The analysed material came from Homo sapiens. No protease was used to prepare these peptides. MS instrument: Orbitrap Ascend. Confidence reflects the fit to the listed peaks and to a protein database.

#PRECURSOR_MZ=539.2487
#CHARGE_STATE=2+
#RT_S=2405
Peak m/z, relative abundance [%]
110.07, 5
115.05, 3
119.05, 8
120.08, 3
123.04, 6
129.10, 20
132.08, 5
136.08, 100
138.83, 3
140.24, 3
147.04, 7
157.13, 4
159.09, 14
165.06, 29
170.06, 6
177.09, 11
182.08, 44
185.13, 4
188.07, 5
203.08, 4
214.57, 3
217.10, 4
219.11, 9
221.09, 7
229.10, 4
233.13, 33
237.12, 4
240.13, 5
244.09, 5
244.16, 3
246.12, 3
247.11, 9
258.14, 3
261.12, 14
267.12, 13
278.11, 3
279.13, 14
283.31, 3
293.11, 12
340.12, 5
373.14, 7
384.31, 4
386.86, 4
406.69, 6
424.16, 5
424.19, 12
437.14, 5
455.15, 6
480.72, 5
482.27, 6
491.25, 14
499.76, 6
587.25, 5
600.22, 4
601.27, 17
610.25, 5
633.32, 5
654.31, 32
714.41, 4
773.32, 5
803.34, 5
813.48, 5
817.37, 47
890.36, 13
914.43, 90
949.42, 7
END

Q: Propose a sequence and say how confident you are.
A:
#1 YPYYGEKSA	confident, 99%

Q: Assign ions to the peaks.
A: imm(Y) 136.08 | y2 177.09 | YG internal 221.09 | a2 233.13 | y5-H2O 2+ 237.12 | EK-H2O internal 240.13 | y5 2+ 246.12 | EK internal 258.14 | b2 261.12 | b3 424.19 | y5 491.25 | b4 587.25 | PYYGE internal 610.25 | y6 654.31 | b6 773.32 | y7 817.37 | y8 914.43

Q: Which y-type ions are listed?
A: y2, y5, y6, y7 and y8.

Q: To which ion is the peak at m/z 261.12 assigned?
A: m/z 261.12 is due to b2, that is, the first 2 residues (YP), charge 1+.

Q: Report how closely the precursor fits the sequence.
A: With a calculated m/z of 539.2480, the error comes to +1.3 ppm.